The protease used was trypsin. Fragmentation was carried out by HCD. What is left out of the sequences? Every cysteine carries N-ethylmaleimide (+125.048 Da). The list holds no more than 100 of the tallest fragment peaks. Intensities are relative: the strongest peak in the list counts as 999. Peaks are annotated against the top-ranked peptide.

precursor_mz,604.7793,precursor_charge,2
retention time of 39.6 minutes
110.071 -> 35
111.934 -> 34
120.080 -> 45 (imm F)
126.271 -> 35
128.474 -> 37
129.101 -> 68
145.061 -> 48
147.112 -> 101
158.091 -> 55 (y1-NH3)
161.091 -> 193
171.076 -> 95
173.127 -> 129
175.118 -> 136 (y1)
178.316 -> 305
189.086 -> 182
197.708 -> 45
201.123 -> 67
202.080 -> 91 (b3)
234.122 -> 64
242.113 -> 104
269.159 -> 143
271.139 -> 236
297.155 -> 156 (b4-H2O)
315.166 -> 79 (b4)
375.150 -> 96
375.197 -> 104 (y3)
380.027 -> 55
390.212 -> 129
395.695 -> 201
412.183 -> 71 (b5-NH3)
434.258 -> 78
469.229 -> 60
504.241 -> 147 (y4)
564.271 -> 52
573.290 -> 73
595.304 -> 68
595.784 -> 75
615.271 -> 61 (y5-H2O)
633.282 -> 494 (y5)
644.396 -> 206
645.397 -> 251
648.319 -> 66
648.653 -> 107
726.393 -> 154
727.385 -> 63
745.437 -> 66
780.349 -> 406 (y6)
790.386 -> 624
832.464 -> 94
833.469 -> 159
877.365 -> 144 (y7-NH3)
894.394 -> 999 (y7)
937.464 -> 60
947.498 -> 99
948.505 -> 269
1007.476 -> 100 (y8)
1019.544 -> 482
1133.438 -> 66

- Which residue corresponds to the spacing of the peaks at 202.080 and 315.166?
  gap=113.086; residue=leucine or isoleucine (L/I); residue mass=113.084

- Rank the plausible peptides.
  GGSINFEEAER
Posterior probability: 0.99

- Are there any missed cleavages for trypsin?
  The peptide contains none.

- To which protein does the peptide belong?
  Arf-GAP domain-containing protein (AAT19DRAFT_9902, A0A2T0A198, Rhodotorula toruloides), residues 270 to 280; it is shared, with other genes numbering 3.

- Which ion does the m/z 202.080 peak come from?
  Peak at m/z 202.080, assigned b3: the first 3 residues (GGS), charge 1+.